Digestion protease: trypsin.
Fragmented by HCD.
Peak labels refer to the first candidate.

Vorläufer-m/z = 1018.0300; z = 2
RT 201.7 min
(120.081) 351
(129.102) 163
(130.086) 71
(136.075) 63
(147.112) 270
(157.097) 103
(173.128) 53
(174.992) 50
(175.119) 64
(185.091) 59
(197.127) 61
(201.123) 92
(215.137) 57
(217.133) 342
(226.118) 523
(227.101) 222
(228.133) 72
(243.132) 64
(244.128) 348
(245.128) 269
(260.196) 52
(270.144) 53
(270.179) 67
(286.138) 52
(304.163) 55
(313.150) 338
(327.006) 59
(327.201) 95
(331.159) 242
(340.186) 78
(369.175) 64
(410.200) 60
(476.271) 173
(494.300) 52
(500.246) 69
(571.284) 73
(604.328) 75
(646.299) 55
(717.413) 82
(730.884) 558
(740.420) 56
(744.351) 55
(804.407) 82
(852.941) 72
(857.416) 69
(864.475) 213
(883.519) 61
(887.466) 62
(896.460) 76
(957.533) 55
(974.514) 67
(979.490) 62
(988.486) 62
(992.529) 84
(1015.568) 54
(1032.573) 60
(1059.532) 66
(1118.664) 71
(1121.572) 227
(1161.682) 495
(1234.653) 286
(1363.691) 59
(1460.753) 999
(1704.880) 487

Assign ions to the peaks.
* 147.112 = y(1)
* 260.196 = y(2)
* 476.271 = y(4)
* 604.328 = y(5)
* 717.413 = y(6)
* 864.475 = y(7)
* 992.529 = y(8)
* 1121.572 = y(9)
* 1234.653 = y(10)
* 1363.691 = y(11)
* 1460.753 = y(12)
* 730.884 = y(12)^2+
* 804.407 = y(13)^2+
* 1704.880 = y(14)
* 852.941 = y(14)^2+
* 896.460 = y(15)^2+
* 244.128 = b(2)
* 331.159 = b(3)
* 129.102 = y(1)-H2O
* 130.086 = y(1)-NH3
* 974.514 = y(8)-H2O
* 887.466 = y(15)-H2O^2+
* 226.118 = b(2)-H2O
* 313.150 = b(3)-H2O
* 410.200 = b(4)-H2O
* 157.097 = int SP-CO
* 173.128 = int IS-CO
* 185.091 = int SP
* 197.127 = int TI-H2O
* 201.123 = int IS
* 215.137 = int TI
* 217.133 = int PF-CO
* 227.101 = int PE
* 243.132 = int EL
* 245.128 = int PF
* 340.186 = int PEL
* 744.351 = int PELEQF
* 120.081 = immonium F

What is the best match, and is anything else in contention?
[+43.0058]-SISPFPELEQFLQDTIK
Confidence in the match: probable
Other possibilities: none in contention

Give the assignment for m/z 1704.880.
What appears at m/z 1704.880 is y(14), namely the last 14 residues (PFPELEQFLQDTIK), charge 1+.

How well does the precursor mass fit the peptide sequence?
m/z calculated: 1018.0228. Resulting error: +7.1 ppm.

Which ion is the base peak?
m/z 1460.753 represents y(12), namely the last 12 residues (PELEQFLQDTIK), charge 1+.